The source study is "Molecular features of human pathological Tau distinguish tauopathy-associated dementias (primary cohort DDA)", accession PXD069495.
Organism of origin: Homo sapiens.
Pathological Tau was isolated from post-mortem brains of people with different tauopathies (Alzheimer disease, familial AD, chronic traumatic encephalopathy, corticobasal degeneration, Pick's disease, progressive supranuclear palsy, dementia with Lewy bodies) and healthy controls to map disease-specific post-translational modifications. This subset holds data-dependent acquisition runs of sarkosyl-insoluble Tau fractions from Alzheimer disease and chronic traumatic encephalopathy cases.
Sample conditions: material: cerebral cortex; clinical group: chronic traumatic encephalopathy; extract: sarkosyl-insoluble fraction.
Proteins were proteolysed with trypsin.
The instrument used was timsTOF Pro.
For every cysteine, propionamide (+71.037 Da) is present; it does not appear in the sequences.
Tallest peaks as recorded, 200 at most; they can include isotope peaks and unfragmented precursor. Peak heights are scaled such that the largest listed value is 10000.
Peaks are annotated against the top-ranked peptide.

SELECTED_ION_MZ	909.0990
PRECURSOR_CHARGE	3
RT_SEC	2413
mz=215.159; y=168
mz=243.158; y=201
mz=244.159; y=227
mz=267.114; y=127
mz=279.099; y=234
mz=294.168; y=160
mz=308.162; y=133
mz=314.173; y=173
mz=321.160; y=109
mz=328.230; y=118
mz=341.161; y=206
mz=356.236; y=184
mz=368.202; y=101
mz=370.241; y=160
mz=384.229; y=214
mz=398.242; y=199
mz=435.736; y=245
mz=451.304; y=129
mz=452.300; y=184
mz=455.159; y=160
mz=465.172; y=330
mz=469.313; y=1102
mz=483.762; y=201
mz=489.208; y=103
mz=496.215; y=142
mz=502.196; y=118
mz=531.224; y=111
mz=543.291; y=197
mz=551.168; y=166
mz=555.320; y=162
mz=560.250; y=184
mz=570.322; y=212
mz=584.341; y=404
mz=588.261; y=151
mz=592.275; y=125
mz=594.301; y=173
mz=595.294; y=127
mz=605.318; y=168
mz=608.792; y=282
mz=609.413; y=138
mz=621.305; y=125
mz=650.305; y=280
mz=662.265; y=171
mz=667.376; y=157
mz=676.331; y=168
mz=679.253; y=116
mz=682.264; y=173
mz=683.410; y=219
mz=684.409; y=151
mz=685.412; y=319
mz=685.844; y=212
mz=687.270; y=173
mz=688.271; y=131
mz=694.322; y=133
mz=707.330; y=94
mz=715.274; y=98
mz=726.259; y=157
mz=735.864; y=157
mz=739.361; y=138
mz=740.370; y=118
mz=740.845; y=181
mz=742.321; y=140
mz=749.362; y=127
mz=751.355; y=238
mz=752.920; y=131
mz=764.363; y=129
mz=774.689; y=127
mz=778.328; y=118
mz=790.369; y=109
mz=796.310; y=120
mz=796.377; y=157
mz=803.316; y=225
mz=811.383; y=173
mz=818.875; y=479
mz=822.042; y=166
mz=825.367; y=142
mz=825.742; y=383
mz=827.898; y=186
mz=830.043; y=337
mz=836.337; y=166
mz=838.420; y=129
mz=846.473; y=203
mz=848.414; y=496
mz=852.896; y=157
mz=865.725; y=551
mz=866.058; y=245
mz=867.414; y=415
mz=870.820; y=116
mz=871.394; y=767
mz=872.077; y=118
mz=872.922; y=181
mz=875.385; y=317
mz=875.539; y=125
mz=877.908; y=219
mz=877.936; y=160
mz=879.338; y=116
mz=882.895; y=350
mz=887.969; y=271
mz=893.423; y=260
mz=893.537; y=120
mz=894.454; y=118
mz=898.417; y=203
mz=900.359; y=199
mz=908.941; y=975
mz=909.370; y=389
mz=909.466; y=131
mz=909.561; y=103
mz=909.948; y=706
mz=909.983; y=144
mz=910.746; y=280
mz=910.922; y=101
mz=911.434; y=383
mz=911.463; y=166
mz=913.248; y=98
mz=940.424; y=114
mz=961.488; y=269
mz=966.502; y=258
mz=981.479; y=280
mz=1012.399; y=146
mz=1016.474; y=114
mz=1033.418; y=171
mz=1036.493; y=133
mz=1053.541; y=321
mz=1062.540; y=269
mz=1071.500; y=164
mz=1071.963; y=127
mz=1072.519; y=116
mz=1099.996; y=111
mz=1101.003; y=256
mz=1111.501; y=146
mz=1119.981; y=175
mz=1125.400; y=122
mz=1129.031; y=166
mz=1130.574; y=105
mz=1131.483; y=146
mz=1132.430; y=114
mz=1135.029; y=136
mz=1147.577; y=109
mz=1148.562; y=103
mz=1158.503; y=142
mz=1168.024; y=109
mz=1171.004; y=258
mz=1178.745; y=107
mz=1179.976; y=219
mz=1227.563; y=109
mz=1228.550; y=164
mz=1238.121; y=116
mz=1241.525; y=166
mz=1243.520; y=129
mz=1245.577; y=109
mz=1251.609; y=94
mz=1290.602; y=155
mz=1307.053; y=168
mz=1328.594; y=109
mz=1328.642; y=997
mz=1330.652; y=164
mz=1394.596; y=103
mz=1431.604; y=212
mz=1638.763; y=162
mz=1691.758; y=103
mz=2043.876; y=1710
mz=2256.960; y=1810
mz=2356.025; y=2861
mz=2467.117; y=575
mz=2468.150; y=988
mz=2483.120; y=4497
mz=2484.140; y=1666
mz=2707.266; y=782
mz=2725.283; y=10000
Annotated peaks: 739.361 y(6); 966.502 y(8); 483.762 y(8)^2; 1053.541 y(9); 1227.563 y(10); 1328.642 y(11); 882.895 y(15)^2; 940.424 y(16)^2; 2256.960 y(19); 2356.025 y(20); 370.241 b(3); 469.313 b(4); 584.341 b(5); 683.410 b(6); 846.473 b(7); 961.488 b(8); 1147.577 b(10); 621.305 y(5)-NH3; 1036.493 y(9)-NH3; 1119.981 y(19)-H2O^2; 2467.117 y(21)-NH3; 451.304 b(4)-H2O; 1072.519 b(9)-H2O; 608.792 b(11)-H2O^2; 740.845 b(13)-H2O^2; 871.394 b(15)-H2O^2; 1099.996 b(19)-NH3^2; 1168.024 b(20)-H2O^2; 2725.283 precursor; 314.173 internal VDV; 496.215 internal TQHE; 684.409 b(6) iso1; 740.370 y(6) iso1
Top candidate: IQKVDVYDEGSYTCSVQTQHEPK
Chance of being right: 0.90
Modified residues: only the fixed ones; Formula: C117H181N31O42S; Matched intensity: 40%; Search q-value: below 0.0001; Protein's organism: Homo sapiens; Order taken from the database: I1-K3, E9-G10, S11-Y12, V16-Q17, T18-K23